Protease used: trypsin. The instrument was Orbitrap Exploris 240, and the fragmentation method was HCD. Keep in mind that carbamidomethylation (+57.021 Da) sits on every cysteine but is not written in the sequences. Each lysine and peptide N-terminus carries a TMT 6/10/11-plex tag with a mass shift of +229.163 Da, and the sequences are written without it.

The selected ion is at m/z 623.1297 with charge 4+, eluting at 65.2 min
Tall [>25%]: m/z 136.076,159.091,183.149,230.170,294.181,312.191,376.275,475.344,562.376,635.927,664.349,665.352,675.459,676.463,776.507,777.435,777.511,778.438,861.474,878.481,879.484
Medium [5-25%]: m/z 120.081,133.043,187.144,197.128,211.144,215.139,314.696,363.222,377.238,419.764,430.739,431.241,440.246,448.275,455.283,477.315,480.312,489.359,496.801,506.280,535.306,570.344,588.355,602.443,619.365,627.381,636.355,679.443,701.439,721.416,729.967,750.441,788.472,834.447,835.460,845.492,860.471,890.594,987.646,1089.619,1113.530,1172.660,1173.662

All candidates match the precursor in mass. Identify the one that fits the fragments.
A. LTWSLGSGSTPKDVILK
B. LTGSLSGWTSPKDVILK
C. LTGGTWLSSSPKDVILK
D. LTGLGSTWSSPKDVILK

Candidate B, LTGSLSGWTSPKDVILK. How many b and y ions does each candidate match? 5 for A, 10 for B, 5 for C and 5 for D.

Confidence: 0.99
Ion assignments: 376.275 [y1]; 230.170 [tag ion]; 159.091 [immonium W]; 635.927 [y7²⁺]; 845.492 [b7]; 588.355 [b4]; 489.359 [y2]; 729.967 [y9²⁺]; 679.443 [y8²⁺]; 570.344 [b4-H2O]; 602.443 [y3]; 701.439 [b5]; 788.472 [b6]
Probably co-isolated: FASEITPITISVK [z=3] - 448.275 [b2]; 475.344 [y2]; 535.306 [b3]; 562.376 [y3]; 664.349 [b4]; 675.459 [y4]; 776.507 [y5]; 777.435 [b5]; 878.481 [b6]